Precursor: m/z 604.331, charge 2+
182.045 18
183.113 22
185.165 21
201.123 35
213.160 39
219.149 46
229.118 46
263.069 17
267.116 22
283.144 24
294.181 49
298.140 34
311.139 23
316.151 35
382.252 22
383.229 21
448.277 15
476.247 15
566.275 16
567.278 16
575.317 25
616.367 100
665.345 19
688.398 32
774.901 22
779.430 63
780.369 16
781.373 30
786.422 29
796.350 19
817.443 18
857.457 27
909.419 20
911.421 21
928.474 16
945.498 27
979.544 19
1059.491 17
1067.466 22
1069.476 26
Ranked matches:
* LDSLYPATLSK [99%]
Chemical formula: C55H90N12O18 | Monoisotopic mass: 1206.6496 Da | Bonds covered: 5 of 10 | Observed mass: 1206.647 Da | Residues whose order the peaks leave open: L1-D2, P6-A7, T8-K11
Assignments: a2 = 201.123; b2 = 229.118; b3-H2O = 298.140; b3 = 316.151; int(PATL) = 383.229; y4 = 448.277; y6 = 616.367; y7 = 779.430; y9 = 979.544
Probably mixed in: DM(ox)QELVDSVR, 2+, precursor 604.29. Ions: b2 = 263.069; y4 = 476.247; y5 = 575.317; y6 = 688.398; y7 = 817.443; y8 = 945.498

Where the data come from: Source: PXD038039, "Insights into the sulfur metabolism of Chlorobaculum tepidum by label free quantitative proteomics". In terms of species, the sample is from Chlorobaculum tepidum TLS. Experimental condition: material: whole cell lysate; time: 40 hours post incubation. Protease: trypsin. Fragmentation = HCD.